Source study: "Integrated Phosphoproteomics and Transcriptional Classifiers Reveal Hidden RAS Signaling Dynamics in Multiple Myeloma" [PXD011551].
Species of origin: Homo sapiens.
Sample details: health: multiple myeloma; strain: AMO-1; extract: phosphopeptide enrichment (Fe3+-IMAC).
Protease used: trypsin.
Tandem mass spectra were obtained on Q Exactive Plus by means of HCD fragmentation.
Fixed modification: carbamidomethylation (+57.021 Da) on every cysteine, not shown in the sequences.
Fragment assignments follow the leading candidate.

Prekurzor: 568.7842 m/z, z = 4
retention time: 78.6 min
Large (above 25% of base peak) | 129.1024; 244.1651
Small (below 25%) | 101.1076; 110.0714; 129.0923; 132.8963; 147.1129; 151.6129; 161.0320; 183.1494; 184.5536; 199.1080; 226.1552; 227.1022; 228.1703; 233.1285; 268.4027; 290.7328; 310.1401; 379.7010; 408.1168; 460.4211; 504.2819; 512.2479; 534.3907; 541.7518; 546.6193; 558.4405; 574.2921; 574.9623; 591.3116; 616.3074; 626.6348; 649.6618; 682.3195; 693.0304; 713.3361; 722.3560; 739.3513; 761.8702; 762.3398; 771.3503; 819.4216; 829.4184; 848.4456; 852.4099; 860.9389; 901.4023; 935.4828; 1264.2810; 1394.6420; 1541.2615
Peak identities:
mz,ion
101.1076,Imm-K
110.0714,Imm-H
129.1024,y1-H2O
147.1129,y1
226.1552,y2-H2O
228.1703,b2
244.1651,y2
408.1168,internal-PET(ph)
504.2819,y4
546.6193,y15+++
574.2921,y5-NH3
591.3116,y5
682.3195,y18+++
819.4216,y15++
848.4456,y8
860.9389,y16-H3PO4++
935.4828,y9
Match: VKPET(ph)PPRQSHSGSISPYPK
Certainty: strong
Mods: phosphorylation on T5
Chemical formula: C97H155N28O33P
Error: +1.2 ppm
Intensity explained: 73%
Bond coverage: 8 of 19
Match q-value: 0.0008
Protein's organism: Homo sapiens
Measured neutral mass: 2271.108 Da
Stretches of unproven order: V1-K2, P3-T5, P6-H11, G13-I15, P17-Y18